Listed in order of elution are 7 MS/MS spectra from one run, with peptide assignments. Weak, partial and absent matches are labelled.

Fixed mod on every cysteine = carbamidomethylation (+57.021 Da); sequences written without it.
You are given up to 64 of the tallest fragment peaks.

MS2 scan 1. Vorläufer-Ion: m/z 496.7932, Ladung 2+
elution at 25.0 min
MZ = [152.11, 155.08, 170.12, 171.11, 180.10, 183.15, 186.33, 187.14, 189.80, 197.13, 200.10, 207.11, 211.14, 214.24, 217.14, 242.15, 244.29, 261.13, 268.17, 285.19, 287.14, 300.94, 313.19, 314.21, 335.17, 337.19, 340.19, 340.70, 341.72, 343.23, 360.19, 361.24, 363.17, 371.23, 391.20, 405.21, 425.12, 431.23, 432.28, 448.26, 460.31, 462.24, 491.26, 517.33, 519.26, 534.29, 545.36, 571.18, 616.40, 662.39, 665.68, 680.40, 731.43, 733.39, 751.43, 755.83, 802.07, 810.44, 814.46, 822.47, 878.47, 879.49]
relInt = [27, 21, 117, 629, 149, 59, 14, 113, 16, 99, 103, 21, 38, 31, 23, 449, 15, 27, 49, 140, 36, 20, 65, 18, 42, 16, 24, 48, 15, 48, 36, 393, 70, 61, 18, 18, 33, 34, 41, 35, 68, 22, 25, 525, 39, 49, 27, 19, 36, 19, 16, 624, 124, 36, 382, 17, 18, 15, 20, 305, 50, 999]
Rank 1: IGAAYGVK(+86.04)K
Probability: 80%
Alternatives: IGAAYGVKK(+86.04), 10%
Localization is not certain.
Identified fragments for the leading candidate: 361.24 -> y_2 +K(+86.04)K, 460.31 -> y_3 +V, 517.33 -> y_4 +G, 680.40 -> y_5 +Y, 340.70 -> y_5^2+, 751.43 -> y_6 +A, 822.47 -> y_7 +A, 879.49 -> y_8 +G, 171.11 -> b_2 +IG, 242.15 -> b_3 +A, 313.19 -> b_4 +A, 343.23 -> y_2-18, 285.19 -> a_4, 200.10 -> internal-GAA, 314.21 -> internal-VK(+86.04), 363.17 -> internal-GAAY, 371.23 -> internal-GVK(+86.04), 391.20 -> internal-AYGV, 534.29 -> internal-YGVK(+86.04)

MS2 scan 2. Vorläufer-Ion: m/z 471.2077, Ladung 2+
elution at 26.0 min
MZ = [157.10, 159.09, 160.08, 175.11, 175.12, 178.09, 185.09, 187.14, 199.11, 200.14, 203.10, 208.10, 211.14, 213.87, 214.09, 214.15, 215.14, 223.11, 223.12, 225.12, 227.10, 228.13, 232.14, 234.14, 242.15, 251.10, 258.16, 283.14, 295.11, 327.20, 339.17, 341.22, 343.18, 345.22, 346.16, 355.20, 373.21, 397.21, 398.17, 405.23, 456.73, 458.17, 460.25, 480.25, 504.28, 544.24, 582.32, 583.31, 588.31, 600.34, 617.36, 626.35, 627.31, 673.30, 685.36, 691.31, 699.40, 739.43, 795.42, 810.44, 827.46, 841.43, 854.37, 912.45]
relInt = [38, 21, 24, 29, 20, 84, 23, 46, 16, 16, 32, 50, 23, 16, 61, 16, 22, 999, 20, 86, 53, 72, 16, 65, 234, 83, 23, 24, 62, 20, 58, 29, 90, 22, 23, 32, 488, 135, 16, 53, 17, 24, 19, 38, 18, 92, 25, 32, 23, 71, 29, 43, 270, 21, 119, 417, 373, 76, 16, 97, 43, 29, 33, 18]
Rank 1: SYFM(+15.99)YSK
Probability: 99%
Calculated mass: 940.4001 Da
Identified fragments: 234.14 -> y_2 +SK, 397.21 -> y_3 +Y, 544.24 -> y_4 +M(+15.99), 691.31 -> y_5 +F, 346.16 -> y_5^2+, 854.37 -> y_6 +Y, 251.10 -> b_2 +SY, 398.17 -> b_3 +F, 480.25 -> y_4-64, 627.31 -> y_5-64, 673.30 -> y_5-18, 223.11 -> a_2, 458.17 -> internal-YFM(+15.99)

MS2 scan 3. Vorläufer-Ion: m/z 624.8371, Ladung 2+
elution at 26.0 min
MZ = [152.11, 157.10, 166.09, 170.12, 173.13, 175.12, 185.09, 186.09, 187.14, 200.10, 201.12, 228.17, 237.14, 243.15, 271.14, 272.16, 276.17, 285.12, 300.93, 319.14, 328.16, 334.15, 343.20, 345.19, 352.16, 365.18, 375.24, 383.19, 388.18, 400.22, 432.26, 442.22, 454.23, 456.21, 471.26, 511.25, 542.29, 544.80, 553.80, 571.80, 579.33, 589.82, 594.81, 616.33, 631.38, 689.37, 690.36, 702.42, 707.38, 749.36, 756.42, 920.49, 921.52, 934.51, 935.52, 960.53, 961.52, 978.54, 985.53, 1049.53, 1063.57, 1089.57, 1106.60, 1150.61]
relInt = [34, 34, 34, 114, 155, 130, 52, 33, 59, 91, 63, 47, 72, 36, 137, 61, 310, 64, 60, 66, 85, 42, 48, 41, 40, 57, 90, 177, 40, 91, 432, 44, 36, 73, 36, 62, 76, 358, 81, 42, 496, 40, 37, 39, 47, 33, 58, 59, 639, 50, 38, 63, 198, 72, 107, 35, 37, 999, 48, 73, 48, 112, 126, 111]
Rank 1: AAQGK(+86.04)QFGVTR
Probability: 90%
Calculated mass: 1247.6622 Da
Identified fragments: 175.12 -> y_1 +R, 276.17 -> y_2 +T, 375.24 -> y_3 +V, 432.26 -> y_4 +G, 579.33 -> y_5 +F, 707.38 -> y_6 +Q, 921.52 -> y_7 +K(+86.04), 978.54 -> y_8 +G, 1106.60 -> y_9 +Q, 553.80 -> y_9^2+, 271.14 -> b_3 +AAQ, 328.16 -> b_4 +G, 542.29 -> b_5 +K(+86.04), 689.37 -> y_6-18, 690.36 -> y_6-17, 345.19 -> y_6-18^2+, 960.53 -> y_8-18, 961.52 -> y_8-17, 1089.57 -> y_9-17, 544.80 -> y_9-18^2+, 243.15 -> a_3, 157.10 -> internal-GV, 173.13 -> internal-VT-28, 186.09 -> internal-QG, 200.10 -> internal-AQ, 201.12 -> internal-VT, 272.16 -> internal-GK(+86.04), 343.20 -> internal-K(+86.04)Q, 400.22 -> internal-QGK(+86.04), 471.26 -> internal-AQGK(+86.04)

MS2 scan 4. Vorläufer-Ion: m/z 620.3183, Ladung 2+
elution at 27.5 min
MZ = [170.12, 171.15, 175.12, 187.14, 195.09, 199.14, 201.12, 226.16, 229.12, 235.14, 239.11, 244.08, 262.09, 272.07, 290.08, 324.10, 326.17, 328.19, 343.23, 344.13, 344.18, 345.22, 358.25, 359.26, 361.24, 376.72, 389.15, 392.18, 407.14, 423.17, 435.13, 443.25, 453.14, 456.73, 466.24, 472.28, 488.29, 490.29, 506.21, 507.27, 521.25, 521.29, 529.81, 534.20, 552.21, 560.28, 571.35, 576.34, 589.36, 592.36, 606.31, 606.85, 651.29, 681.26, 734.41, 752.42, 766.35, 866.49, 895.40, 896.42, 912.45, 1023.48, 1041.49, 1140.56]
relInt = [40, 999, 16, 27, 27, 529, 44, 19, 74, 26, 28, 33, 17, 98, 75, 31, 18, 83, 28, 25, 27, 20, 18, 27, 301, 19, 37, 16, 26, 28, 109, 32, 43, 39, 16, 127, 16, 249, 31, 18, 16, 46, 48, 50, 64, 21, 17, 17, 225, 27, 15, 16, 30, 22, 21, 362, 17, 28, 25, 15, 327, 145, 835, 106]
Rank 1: VVECYVEK(+86.04)K
Probability: 85%
Calculated mass: 1238.6217 Da
Identified fragments: 361.24 -> y_2 +K(+86.04)K, 490.29 -> y_3 +E, 589.36 -> y_4 +V, 752.42 -> y_5 +Y, 376.72 -> y_5^2+, 912.45 -> y_6 +C, 456.73 -> y_6^2+, 1041.49 -> y_7 +E, 521.25 -> y_7^2+, 1140.56 -> y_8 +V, 199.14 -> b_2 +VV, 328.19 -> b_3 +E, 651.29 -> b_5 +CY, 343.23 -> y_2-18, 472.28 -> y_3-18, 571.35 -> y_4-18, 734.41 -> y_5-18, 1023.48 -> y_7-18, 171.15 -> a_2, 201.12 -> internal-VE-28, 229.12 -> internal-VE, 262.09 -> internal-EC-28, 272.07 -> internal-EC-18, 290.08 -> internal-EC, 324.10 -> internal-CY, 326.17 -> internal-EK(+86.04)-18, 344.18 -> internal-EK(+86.04), 389.15 -> internal-VEC, 392.18 -> internal-YVE, 423.17 -> internal-CYV, 435.13 -> internal-ECY-18, 443.25 -> internal-VEK(+86.04), 453.14 -> internal-ECY, 552.21 -> internal-VECY, 606.31 -> internal-YVEK(+86.04)

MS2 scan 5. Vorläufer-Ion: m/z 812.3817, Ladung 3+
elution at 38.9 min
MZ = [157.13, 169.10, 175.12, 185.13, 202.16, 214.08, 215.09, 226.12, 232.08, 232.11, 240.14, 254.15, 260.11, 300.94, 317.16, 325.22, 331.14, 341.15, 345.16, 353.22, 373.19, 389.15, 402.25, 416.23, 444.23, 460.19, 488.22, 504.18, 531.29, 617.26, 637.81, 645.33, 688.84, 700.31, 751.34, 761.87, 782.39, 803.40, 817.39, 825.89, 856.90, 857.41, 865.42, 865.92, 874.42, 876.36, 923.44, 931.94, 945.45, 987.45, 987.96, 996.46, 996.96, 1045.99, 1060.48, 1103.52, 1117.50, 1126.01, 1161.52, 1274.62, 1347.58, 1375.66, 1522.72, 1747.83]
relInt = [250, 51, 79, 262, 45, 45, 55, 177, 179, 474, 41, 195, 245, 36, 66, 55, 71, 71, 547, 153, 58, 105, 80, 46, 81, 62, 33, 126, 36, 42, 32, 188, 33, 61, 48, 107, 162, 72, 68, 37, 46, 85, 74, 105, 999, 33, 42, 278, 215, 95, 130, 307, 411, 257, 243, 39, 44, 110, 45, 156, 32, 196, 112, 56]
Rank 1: IACVEDPQFTK(+86.04)DYHNENLR
Probability: 90%
Calculated mass: 2434.1223 Da
Identified fragments: 175.12 -> y_1 +R, 402.25 -> y_3 +NL, 531.29 -> y_4 +E, 645.33 -> y_5 +N, 782.39 -> y_6 +H, 945.45 -> y_7 +Y, 1274.62 -> y_9 +K(+86.04)D, 637.81 -> y_9^2+, 1522.72 -> y_11 +FT, 761.87 -> y_11^2+, 825.89 -> y_12^2+ +Q, 1747.83 -> y_13 +P, 874.42 -> y_13^2+, 931.94 -> y_14^2+ +D, 996.46 -> y_15^2+ +E, 1045.99 -> y_16^2+ +V, 1126.01 -> y_17^2+ +C, 185.13 -> b_2 +IA, 345.16 -> b_3 +C, 444.23 -> b_4 +V, 1060.48 -> b_9, 1161.52 -> b_10 +T, 1375.66 -> b_11 +K(+86.04), 817.39 -> y_12-17^2+, 865.42 -> y_13-18^2+, 865.92 -> y_13-17^2+, 923.44 -> y_14-17^2+, 987.45 -> y_15-18^2+, 987.96 -> y_15-17^2+, 1117.50 -> y_17-17^2+, 157.13 -> a_2, 317.16 -> a_3, 416.23 -> a_4, 226.12 -> internal-PQ, 232.08 -> internal-AC, 232.11 -> internal-CV-28, 260.11 -> internal-CV, 331.14 -> internal-ACV, 341.15 -> internal-DPQ, 373.19 -> internal-PQF, 389.15 -> internal-CVE, 460.19 -> internal-ACVE, 488.22 -> internal-DPQF, 504.18 -> internal-CVED, 803.40 -> internal-PQFTK(+86.04)D, 996.96 -> y_15^2+ iso1

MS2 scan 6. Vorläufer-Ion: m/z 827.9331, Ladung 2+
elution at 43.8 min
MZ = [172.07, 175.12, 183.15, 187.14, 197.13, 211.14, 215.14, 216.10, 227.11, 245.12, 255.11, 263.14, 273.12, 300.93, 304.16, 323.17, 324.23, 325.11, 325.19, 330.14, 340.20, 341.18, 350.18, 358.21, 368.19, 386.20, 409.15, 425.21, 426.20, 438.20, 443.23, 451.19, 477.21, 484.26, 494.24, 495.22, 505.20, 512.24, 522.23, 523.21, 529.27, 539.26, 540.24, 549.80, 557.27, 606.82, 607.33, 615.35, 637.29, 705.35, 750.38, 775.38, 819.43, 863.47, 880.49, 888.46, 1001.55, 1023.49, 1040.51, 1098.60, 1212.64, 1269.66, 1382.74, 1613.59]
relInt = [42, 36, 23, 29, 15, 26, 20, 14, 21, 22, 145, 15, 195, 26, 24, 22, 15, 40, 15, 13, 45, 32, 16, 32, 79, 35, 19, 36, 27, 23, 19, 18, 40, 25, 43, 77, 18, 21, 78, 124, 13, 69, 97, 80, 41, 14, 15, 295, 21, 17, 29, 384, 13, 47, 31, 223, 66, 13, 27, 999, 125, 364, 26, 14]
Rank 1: GNTLGNPLLCPK(+86.04)ER
Probability: 90%
Calculated mass: 1653.8508 Da
Identified fragments: 175.12 -> y_1 +R, 304.16 -> y_2 +E, 615.35 -> y_4 +PK(+86.04), 775.38 -> y_5 +C, 888.46 -> y_6 +L, 1001.55 -> y_7 +L, 1098.60 -> y_8 +P, 549.80 -> y_8^2+, 1212.64 -> y_9 +N, 606.82 -> y_9^2+, 1269.66 -> y_10 +G, 1382.74 -> y_11 +L, 172.07 -> b_2 +GN, 273.12 -> b_3 +T, 386.20 -> b_4 +L, 443.23 -> b_5 +G, 557.27 -> b_6 +N, 880.49 -> b_9 +PLL, 1040.51 -> b_10 +C, 255.11 -> b_3-18, 368.19 -> b_4-18, 425.21 -> b_5-18, 426.20 -> b_5-17, 539.26 -> b_6-18, 540.24 -> b_6-17, 637.29 -> b_7-17, 750.38 -> b_8-17, 863.47 -> b_9-17, 1023.49 -> b_10-17, 245.12 -> a_3, 358.21 -> a_4, 529.27 -> a_6, 183.15 -> internal-PL-28, 187.14 -> internal-TL-28, 197.13 -> internal-TL-18, 211.14 -> internal-PL, 215.14 -> internal-TL, 216.10 -> internal-NT, 324.23 -> internal-PLL, 325.19 -> internal-NPL, 484.26 -> internal-PLLC, 607.33 -> y_9^2+ iso1

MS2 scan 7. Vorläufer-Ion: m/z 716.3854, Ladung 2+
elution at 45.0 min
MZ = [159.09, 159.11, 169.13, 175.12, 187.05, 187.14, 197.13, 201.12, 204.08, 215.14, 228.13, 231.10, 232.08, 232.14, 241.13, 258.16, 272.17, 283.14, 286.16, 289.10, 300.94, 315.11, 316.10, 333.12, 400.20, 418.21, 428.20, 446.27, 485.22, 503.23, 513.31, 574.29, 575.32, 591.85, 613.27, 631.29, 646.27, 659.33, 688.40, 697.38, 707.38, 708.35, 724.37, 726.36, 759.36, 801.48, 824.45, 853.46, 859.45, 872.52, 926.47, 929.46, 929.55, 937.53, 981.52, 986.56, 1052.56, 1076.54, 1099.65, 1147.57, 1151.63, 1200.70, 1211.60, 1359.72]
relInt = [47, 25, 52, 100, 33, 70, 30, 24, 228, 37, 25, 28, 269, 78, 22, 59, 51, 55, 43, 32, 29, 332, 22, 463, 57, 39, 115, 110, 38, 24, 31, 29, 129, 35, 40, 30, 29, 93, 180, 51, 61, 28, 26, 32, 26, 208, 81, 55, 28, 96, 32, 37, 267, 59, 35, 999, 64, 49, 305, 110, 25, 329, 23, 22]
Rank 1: CATLGGALLEK(+86.04)GR
Probability: 90%
Calculated mass: 1430.7551 Da
Identified fragments: 175.12 -> y_1 +R, 232.14 -> y_2 +G, 446.27 -> y_3 +K(+86.04), 575.32 -> y_4 +E, 688.40 -> y_5 +L, 801.48 -> y_6 +L, 872.52 -> y_7 +A, 929.55 -> y_8 +G, 986.56 -> y_9 +G, 1099.65 -> y_10 +L, 1200.70 -> y_11 +T, 232.08 -> b_2 +CA, 333.12 -> b_3 +T, 503.23 -> b_5 +LG, 631.29 -> b_7 +GA, 591.85 -> y_11-18^2+, 315.11 -> b_3-18, 428.20 -> b_4-18, 485.22 -> b_5-18, 613.27 -> b_7-18, 726.36 -> b_8-18, 204.08 -> a_2, 707.38 -> precursor-18^2+, 187.14 -> internal-TL-28, 197.13 -> internal-TL-18, 215.14 -> internal-TL, 228.13 -> internal-LGG

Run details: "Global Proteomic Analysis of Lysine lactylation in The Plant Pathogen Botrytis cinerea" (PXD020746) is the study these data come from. Proteome-wide survey of lysine lactylation in the necrotrophic plant pathogen Botrytis cinerea. Mycelial proteins from a pooled set of cultures were digested, lactylated peptides were enriched with a pan anti-lactyllysine antibody and identified by LC-MS/MS; there is no comparison between conditions. Recorded for this sample: organism: Botrytis cinerea; strain: B05.10; material: mycelium; genotype: wild type; medium: YEPD; extract: anti-lactyllysine enriched tryptic peptides. Proteolysis was carried out with trypsin. Run on Q Exactive HF, fragmented with HCD.